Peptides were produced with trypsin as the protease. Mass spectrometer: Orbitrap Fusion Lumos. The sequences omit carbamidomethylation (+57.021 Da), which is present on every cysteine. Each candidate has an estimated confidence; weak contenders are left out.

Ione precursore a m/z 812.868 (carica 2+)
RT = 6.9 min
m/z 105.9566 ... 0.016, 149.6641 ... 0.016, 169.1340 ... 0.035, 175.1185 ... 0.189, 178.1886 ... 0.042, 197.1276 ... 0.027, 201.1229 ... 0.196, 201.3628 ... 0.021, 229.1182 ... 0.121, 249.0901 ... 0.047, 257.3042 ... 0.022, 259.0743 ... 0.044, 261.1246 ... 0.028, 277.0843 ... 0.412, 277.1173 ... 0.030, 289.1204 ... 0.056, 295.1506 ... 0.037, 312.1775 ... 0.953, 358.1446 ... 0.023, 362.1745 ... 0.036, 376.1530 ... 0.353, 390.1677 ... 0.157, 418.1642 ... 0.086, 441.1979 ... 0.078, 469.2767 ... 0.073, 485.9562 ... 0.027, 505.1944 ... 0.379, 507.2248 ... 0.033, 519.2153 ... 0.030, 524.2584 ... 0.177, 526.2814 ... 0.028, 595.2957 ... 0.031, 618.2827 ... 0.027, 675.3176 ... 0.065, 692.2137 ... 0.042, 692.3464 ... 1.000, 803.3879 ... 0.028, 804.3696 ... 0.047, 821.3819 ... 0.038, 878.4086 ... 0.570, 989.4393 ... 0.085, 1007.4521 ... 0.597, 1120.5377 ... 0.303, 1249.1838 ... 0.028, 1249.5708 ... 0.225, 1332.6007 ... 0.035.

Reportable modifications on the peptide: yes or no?
Yes. Mods: oxidation on M3.

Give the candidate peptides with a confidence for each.
DIM[+15.9949]EIEGEPAPDHR (prob. 99%)

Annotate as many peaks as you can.
175.1185 (y1); 201.1229 (a2); 229.1182 (b2); 249.0901 (int. M[+15.9949]E-CO); 259.0743 (int. M[+15.9949]E-H2O); 261.1246 (int. IM[+15.9949]); 277.0843 (int. M[+15.9949]E); 295.1506 (y2-NH3); 312.1775 (y2); 358.1446 (b3-H2O); 376.1530 (b3); 390.1677 (int. IM[+15.9949]E); 441.1979 (b4-CH4SO); 505.1944 (b4); 507.2248 (y4-NH3); 524.2584 (y4); 595.2957 (y5); 618.2827 (b5); 675.3176 (y6-NH3); 692.3464 (y6); 821.3819 (y7); 878.4086 (y8); 989.4393 (y9-H2O); 1007.4521 (y9); 1120.5377 (y10); 1249.5708 (y11)

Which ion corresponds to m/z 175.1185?
Identity of m/z 175.1185: y1 - the last residue (R), charge 1+.

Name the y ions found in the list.
y1, y2, y4, y5, y6, y7, y8, y9, y10 and y11.

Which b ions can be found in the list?
b2, b3, b4 and b5.

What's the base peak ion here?
The signal at m/z 692.3464 corresponds to y6, namely the last 6 residues (PAPDHR), charge 1+.